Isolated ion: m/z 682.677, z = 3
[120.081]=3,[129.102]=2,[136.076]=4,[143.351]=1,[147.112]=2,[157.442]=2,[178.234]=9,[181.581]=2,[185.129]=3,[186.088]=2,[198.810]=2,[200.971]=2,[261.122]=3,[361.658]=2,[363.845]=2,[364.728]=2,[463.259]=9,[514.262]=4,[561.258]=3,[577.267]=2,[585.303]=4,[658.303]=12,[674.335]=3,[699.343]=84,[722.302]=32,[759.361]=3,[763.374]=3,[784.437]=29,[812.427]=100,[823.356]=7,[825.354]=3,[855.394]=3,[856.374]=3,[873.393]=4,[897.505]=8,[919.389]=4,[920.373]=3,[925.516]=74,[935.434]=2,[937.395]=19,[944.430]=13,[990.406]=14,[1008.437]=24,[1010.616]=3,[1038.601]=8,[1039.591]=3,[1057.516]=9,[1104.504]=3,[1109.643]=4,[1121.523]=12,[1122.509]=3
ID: RIEN(deam)ANILIANTPM(ox)DTDK (confidence 45%); RLEN(deam)ANILIANTPM(ox)DTDK (confidence 45%)
What each peak is under the best match:
- 812.427: b7
- 699.343: b6
- 925.516: b8
- 722.302: y6
- 784.437: a7
- 1008.437: y9
- 937.395: y8
- 990.406: y9-H2O
- 944.430: y9-CH4SO
- 1121.523: y10
- 658.303: y6-CH4SO
- 1057.516: y10-CH4SO
- 463.259: b8++
- 1038.601: b9
- 823.356: y7
- 1109.643: b10
- 585.303: b5
- 919.389: y8-H2O
- 514.262: b4
- 873.393: y8-CH4SO
- 674.335: y12++
- 1104.504: y10-NH3
- 185.129: int(IA)
- 561.258: y10++
- 920.373: y8-NH3
- 361.658: y6++
- 129.102: y1-H2O
- 147.112: y1
- 186.088: int(AN)

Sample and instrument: Species in the dataset: Spodoptera frugiperda and Trichoplusia ni. Conditions of this sample: strain: High Five; material: cells; extract: tryptic peptides, high pH reversed-phase prefractionated; method: MaxQuant Andromeda peak list, HCD FTMS. Cleavage enzyme: trypsin. Multiply charged fragments may be listed at their singly charged m/z, since the data were charge-deconvoluted.